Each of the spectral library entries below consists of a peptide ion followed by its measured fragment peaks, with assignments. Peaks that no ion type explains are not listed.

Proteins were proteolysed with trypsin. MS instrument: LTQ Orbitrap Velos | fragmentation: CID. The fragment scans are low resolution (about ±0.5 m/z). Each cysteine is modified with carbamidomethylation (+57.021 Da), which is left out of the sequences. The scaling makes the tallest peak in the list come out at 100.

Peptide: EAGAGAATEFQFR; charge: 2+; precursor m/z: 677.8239
* 1033.72 | 11 "b(11)"
* 1027.79 | 10 "y(9) isotope"
* 1026.72 | 42 "y(9)"
* 969.58 | 12 "y(8)"
* 899.49 | 33 "y(7) isotope"
* 898.49 | 97 "y(7)"
* 828.48 | 35 "y(6) isotope"
* 827.47 | 100 "y(6)"
* 740.34 | 11 "b(9)-H2O"
* 668.74 | 49 "precursor-H2O(2+)"
* 611.35 | 15 "b(8)-H2O"
* 598.37 | 16 "y(4) isotope"
* 597.41 | 63 "y(4)"
* 577.89 | 12 "y(11)(2+)"
* 568.84 | 11 "y(11)-H2O(2+)"
* 510.26 | 42 "b(7)-H2O"
* 457.25 | 11 "b(6)"
* 450.39 | 23 "y(3)"
* 440.39 | 11 "b(6)-H2O isotope"
* 439.23 | 72 "b(6)-H2O"
* 368.16 | 50 "b(5)-H2O"
* 322.25 | 23 "y(2)"
* 311.13 | 16 "b(4)-H2O"
Confidence in the match: very high, 99%